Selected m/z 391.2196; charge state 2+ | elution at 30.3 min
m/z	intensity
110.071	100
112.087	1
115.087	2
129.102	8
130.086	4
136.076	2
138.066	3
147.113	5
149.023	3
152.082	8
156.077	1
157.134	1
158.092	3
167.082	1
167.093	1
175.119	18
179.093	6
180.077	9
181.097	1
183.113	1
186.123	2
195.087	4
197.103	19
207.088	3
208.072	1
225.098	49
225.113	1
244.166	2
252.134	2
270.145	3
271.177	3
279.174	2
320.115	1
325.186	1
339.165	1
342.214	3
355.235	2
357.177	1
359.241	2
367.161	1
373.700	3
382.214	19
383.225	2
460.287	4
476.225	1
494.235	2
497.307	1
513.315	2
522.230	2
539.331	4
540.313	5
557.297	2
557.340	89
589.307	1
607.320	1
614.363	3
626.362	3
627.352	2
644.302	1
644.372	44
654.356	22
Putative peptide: HSPTALR, confident, 99%
Mods: none
Elemental formula: C33H56N12O10
Calculated monoisotopic mass: 780.4242 Da
Backbone bonds with an ion: 6 of 6
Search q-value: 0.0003
Protein: 1,4-dihydroxy-2-naphthoyl-CoA synthase (menB, A0A857DKC2)
Location: 219-225
Measured neutral mass: 780.425 Da
Labelled peaks: y1 175.12 | y3 359.24 | y4 460.29 | y5 557.34 | y5^2+ 279.17 | y6 644.37 | b2 225.10 | b5 494.24 | b6 607.32 | y1-NH3 158.09 | y2-NH3 271.18 | y3-NH3 342.21 | y5-H2O 539.33 | y5-NH3 540.31 | y6-H2O 626.36 | b2-H2O 207.09 | b5-H2O 476.23 | b6-H2O 589.31 | a2 197.10 | precursor-H2O^2+ 382.21 | internal PTA-H2O 252.13 | internal PTA 270.15 | internal SPTA 357.18 | Imm-H 110.07 | Imm-R-NH3 112.09

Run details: Protein cleavage by trypsin. The peptide ions were fragmented by HCD; the mass spectrometer was Orbitrap Exploris 480.